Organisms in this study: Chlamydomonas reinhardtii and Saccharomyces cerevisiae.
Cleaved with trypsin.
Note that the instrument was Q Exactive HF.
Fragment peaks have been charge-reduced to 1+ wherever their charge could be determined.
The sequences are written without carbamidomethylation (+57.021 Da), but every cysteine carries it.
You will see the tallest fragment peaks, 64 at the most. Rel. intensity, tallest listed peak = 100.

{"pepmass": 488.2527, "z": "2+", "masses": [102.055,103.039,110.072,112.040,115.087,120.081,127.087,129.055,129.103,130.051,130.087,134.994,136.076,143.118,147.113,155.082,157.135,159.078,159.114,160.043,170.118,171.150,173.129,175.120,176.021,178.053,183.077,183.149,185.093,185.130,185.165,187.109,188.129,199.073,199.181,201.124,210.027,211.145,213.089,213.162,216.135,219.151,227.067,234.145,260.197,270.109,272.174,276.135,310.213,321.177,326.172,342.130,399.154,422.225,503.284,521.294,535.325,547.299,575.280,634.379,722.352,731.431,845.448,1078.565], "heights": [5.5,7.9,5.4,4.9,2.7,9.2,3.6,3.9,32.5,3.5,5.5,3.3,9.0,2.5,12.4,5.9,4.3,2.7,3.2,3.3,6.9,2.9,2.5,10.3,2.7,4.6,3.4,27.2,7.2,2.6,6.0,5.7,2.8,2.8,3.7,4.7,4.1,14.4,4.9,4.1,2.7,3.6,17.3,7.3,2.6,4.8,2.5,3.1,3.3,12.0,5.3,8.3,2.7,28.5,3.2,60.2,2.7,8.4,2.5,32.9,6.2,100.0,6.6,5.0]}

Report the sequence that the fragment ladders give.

The precursor, m/z 488.2527 with charge state 2+, has neutral mass 974.491 Da.

y series | from C-terminus | start H2O + H+ (19.018):
y1 147.113: +128.095 = K
y2 234.145: +87.032 = S
y3 321.177: +87.032 = S
y4 422.225: +101.048 = T
y5 521.294: +99.069 = V
y6 634.379: +113.085 = L/I
y7 731.431: +97.052 = P
What is left from the last y ion to MH+: 244.07 = a mass that would fit D + E

b ions in order from the N-terminus, measured from a proton (1.007):
b1 130.051: +129.044 = possibly E
b3 342.130: +212.079 = a mass that would fit D + P

Given the precursor mass, the b ion at 130.051 and the y ion at 731.431 break bonds that are 115.02 apart: D

Result: <gap 129.044>DPLVTSSK, incomplete where a mass is shown. Read L as L or I.

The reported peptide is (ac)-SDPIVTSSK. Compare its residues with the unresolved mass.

129.044 Da is (ac)-S, whose residues add up to 129.043.
The whole peptide comes to 974.492 Da, against 974.491 measured.

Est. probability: 0.99
Ions assigned:
- 147.113: y1
- 234.145: y2
- 321.177: y3
- 422.225: y4
- 521.294: y5
- 634.379: y6
- 731.431: y7
- 130.051: b1
- 342.130: b3
- 129.103: y1-18
- 130.087: y1-17
- 216.135: y2-18
- 503.284: y5-18
- 227.067: b2-18
- 102.055: a1
- 173.129: VT-28 internal
- 183.149: PI-28 internal
- 185.093: DP-28 internal
- 185.165: IV-28 internal
- 201.124: VT internal
- 211.145: PI internal
- 213.089: DP internal
- 213.162: IV internal
- 310.213: PIV internal
- 326.172: DPI internal